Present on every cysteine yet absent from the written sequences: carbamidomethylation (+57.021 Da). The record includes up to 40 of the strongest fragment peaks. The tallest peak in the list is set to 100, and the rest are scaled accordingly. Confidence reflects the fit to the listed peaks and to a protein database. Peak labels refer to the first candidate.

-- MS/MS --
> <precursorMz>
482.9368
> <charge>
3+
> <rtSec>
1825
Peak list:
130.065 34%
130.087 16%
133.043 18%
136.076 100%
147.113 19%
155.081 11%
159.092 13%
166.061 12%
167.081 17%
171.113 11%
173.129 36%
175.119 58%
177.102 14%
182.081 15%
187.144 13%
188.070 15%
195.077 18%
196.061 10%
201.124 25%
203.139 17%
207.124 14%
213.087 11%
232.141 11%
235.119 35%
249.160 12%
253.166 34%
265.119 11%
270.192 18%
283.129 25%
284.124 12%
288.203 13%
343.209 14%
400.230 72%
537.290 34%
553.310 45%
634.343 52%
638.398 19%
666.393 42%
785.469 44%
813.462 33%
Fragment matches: {"175.12": "y1 +R", "343.21": "y3 +PA", "400.23": "y4 +G", "537.29": "y5 +H", "634.34": "y6 +P", "270.19": "b2 +LR", "553.31": "b5 +PGE", "666.39": "b6 +L", "813.46": "b7 +F", "253.17": "b2-NH3", "638.40": "a6", "785.47": "a7", "284.12": "int. PGE"}
ID: LRPGELFPHGPAR
Conf.: confident, 99%
Modifications: none; Precursor mass error: -0.4 ppm; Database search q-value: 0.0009; From protein: Nidogen 2 (NID2, F6VYL1); Residues: 28-40; Organism: Equus caballus; Observed mass: 1445.789 Da; Residues the ladder does not order: L1-R2, P3-E5, P11-A12

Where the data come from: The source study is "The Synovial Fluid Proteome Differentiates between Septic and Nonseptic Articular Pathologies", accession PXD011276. The sample material stems from Equus caballus. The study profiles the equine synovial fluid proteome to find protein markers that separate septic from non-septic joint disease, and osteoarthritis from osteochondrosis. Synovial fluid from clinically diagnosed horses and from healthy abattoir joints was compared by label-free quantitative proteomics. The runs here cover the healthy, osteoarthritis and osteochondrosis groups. Sample conditions: material: synovial fluid; health: osteoarthritis; extract: ProteoMiner low-abundance protein enrichment, on-bead tryptic digest. Digestion enzyme: trypsin. For these measurements the instrument was Q Exactive.